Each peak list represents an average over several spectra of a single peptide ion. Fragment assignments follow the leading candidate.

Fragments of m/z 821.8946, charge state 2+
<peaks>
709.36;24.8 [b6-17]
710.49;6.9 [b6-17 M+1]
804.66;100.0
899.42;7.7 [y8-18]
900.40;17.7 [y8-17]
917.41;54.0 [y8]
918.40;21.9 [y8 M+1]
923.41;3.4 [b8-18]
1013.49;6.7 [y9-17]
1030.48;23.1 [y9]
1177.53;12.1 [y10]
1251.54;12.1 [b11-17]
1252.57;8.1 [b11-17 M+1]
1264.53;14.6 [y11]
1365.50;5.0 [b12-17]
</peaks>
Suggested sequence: NTYSFINTNNVNNK [90%]
PTMs: none
Monoisotopic mass: 1641.7747 Da
Matched intensity: 69%

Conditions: The sample material stems from Plasmodium falciparum. Ions fragmented via CID. Fragment masses are of low resolution, good to about 0.5 m/z.